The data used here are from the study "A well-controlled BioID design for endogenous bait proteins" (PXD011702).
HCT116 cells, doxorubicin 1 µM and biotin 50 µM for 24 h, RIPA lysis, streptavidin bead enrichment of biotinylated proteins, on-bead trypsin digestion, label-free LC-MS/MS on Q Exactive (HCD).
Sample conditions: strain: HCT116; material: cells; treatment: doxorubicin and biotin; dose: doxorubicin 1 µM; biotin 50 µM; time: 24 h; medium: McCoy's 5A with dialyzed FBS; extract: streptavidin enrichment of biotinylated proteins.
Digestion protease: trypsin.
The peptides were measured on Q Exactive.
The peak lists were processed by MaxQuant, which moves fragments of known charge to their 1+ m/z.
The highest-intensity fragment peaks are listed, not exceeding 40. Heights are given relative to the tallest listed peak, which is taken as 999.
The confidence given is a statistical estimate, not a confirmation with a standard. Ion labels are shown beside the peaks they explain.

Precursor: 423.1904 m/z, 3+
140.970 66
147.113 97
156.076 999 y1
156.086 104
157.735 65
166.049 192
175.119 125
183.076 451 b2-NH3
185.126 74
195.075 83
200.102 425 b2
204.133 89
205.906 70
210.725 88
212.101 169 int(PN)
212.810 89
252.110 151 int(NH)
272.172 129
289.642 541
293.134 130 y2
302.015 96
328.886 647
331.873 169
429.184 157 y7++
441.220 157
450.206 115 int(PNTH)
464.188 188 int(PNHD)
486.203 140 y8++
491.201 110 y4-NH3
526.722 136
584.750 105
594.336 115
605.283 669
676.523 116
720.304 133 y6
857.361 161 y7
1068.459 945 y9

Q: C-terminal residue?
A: H = histidine.

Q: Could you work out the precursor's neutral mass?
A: In daltons, 1266.549, from (m/z − 1.00728) × 3.

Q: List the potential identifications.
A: AQPNHDPNTHH (near certain)

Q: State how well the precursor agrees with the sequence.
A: The calculated value is m/z 423.1903, and the resulting error is +0.3 ppm.

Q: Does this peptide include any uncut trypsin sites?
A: The peptide contains none.

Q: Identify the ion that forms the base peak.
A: m/z 156.076: y1, the last residue (H), charge 1+.

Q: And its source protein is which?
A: 5'-3' exoribonuclease 2 (XRN2, Q9H0D6), residues 217 to 227.